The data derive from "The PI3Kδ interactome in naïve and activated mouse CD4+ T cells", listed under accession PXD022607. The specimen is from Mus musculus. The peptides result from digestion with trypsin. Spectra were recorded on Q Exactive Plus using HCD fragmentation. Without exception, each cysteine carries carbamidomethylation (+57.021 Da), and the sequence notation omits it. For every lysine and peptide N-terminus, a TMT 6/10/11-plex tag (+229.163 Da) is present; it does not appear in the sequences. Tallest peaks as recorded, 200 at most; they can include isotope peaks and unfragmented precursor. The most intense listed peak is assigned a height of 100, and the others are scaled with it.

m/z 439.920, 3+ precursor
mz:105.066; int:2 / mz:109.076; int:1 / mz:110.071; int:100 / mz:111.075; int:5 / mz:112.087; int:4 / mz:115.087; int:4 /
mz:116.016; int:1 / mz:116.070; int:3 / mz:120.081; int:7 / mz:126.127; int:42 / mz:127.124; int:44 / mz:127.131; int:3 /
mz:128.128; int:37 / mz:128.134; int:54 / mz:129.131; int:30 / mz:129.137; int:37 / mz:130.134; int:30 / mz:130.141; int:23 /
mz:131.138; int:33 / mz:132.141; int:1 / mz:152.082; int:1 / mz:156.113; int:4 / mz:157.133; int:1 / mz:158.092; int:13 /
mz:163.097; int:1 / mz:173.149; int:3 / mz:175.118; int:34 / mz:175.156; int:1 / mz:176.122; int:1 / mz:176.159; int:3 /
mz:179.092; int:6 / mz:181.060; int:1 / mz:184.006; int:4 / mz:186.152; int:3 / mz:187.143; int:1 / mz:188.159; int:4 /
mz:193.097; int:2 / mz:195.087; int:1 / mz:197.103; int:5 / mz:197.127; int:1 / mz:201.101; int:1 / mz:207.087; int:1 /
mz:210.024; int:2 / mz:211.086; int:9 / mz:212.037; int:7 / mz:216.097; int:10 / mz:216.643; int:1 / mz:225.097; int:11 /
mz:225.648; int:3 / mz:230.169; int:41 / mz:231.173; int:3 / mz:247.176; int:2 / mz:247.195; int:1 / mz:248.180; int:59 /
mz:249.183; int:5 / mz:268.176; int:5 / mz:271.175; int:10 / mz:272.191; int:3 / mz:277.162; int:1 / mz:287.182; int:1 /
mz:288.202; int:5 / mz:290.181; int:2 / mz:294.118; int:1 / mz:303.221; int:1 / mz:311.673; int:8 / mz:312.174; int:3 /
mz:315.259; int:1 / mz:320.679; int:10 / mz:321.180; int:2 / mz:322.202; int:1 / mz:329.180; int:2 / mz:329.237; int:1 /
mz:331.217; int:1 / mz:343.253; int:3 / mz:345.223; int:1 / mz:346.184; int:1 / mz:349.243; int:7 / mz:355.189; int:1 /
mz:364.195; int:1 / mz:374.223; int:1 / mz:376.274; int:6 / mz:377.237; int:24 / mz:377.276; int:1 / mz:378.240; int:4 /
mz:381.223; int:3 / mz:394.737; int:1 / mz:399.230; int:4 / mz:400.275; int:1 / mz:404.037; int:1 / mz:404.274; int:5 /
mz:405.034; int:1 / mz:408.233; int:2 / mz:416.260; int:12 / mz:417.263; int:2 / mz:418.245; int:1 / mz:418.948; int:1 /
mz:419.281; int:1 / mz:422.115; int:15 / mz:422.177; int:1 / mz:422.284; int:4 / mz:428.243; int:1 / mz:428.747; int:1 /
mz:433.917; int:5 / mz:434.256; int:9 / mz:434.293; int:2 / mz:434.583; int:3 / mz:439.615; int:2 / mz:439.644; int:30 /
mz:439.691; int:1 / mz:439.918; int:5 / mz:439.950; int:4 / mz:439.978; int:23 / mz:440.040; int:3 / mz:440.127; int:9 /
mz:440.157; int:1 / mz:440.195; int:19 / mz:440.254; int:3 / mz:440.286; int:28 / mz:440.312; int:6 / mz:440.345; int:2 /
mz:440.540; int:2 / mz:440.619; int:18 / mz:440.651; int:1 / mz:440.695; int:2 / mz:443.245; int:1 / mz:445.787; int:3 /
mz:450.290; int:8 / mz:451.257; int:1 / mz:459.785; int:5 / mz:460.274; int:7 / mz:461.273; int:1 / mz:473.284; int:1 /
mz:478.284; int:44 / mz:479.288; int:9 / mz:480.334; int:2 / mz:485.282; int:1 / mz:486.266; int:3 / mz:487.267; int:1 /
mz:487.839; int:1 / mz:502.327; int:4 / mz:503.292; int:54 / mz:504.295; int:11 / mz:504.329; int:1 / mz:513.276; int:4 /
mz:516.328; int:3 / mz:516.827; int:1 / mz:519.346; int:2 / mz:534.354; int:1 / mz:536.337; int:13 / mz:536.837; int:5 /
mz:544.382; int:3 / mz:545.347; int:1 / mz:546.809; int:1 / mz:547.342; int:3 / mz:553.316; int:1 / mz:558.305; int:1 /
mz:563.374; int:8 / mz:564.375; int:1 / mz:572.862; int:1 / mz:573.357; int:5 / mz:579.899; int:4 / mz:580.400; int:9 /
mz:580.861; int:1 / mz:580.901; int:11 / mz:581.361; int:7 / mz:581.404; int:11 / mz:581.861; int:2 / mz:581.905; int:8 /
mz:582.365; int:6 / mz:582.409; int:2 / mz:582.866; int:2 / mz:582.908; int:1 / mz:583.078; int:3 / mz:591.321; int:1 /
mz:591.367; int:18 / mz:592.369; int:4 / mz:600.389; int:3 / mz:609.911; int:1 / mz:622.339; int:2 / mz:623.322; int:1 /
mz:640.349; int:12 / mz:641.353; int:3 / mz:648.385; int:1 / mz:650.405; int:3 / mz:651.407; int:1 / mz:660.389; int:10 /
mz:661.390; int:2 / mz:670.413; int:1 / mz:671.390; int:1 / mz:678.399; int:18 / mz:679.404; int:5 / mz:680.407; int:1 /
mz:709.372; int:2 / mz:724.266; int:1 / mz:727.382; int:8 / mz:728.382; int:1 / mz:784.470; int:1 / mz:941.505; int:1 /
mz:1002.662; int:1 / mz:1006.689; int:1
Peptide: FTLSHSQLR
Conf.: 99%
Mods: only the fixed ones; Intensity explained: 64%; Cleavages seen: 8 of 8; Source protein: E1A-binding protein p400 (Ep400, Q8CHI8); Species: Mus musculus; Order taken from the database: none
Fragment assignments: H immonium = 110.071 | H immonium M+1 = 111.075 | R-NH3 immonium = 112.087 | F immonium = 120.081 | tag reporter = 126.127 | tag reporter = 127.124 | tag reporter = 127.131 | tag reporter = 128.128 | tag reporter = 128.134 | tag reporter = 129.131 | tag reporter = 129.137 | tag reporter = 130.134 | tag reporter = 130.141 | tag reporter = 131.138 | tag reporter M+1 = 132.141 | y1-NH3+ = 158.092 | y1+ = 175.118 | y1+ M+1 = 176.122 | int(SH-CO) = 197.103 | int(SH-H2O) = 207.087 | int(SQ) = 216.097 | int(SH) = 225.097 | whole tag = 230.169 | whole tag M+1 = 231.173 | y2-NH3+ = 271.175 | y2+ = 288.202 | y5-H2O++ = 311.673 | y5-H2O++ M+1 = 312.174 | y5++ = 320.679 | y5++ M+1 = 321.180 | int(SQL) = 329.180 | a1+ = 349.243 | y6-H2O++ = 355.189 | y6++ = 364.195 | b1+ = 377.237 | b1+ M+1 = 378.240 | y3-NH3+ = 399.230 | b5++ = 408.233 | y3+ = 416.260 | y3+ M+1 = 417.263 | precursor-H2O+++ = 433.917 | precursor+++ = 439.918 | a2+ = 450.290 | b2-H2O+ = 460.274 | b2-H2O+ M+1 = 461.273 | b2+ = 478.284 | b2+ M+1 = 479.288 | y4-H2O+ = 485.282 | y4-NH3+ = 486.266 | y4-NH3+ M+1 = 487.267 | y4+ = 503.292 | y4+ M+1 = 504.295 | a3+ = 563.374 | a3+ M+1 = 564.375 | b3-H2O+ = 573.357 | b3+ = 591.367 | b3+ M+1 = 592.369 | y5-H2O+ = 622.339 | y5-NH3+ = 623.322 | y5+ = 640.349 | y5+ M+1 = 641.353 | a4+ = 650.405 | a4+ M+1 = 651.407 | b4-H2O+ = 660.389 | b4-H2O+ M+1 = 661.390 | b4+ = 678.399 | b4+ M+1 = 679.404 | b4+ M+2 = 680.407 | y6-H2O+ = 709.372 | y6+ = 727.382 | y6+ M+1 = 728.382 | y8+ = 941.505